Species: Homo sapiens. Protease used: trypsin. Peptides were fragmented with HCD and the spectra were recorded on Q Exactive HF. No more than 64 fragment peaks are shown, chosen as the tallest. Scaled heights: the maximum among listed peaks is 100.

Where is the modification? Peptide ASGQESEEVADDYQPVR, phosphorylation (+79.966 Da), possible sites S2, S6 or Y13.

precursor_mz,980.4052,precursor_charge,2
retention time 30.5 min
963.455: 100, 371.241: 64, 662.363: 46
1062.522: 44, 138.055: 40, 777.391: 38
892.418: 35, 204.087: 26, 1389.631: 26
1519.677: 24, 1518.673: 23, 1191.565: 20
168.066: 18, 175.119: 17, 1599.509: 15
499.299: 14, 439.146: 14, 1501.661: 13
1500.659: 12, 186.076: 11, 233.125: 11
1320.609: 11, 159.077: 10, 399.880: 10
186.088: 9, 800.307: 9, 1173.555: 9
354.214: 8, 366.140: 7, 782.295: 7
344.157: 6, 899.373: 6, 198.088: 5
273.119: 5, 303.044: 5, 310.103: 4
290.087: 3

Evidence: b2 at 159.077 and b4 at 344.157. Fits S6. Does not fit S2. The site that agrees with y5 at 662.363, y8 at 963.455 and y9 at 1062.522 is S6 and not Y13. Modification site S6, peptide ASGQES(+79.97)EEVADDYQPVR.

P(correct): 0.99
Explained peaks: 175.12 = y1, 371.24 = y3, 499.30 = y4, 662.36 = y5, 777.39 = y6, 892.42 = y7, 963.46 = y8, 1062.52 = y9, 1191.57 = y10, 1320.61 = y11, 159.08 = b2, 344.16 = b4, 354.21 = y3-NH3, 1173.56 = y10-H2O, 1389.63 = y12-H3PO4, 1518.67 = y13-H3PO4, 198.09 = b3-H2O, 800.31 = b8-H3PO4, 899.37 = b9-H3PO4, 186.09 = int GQ, 273.12 = int SGQ, 1519.68 = y13-H3PO4 isotope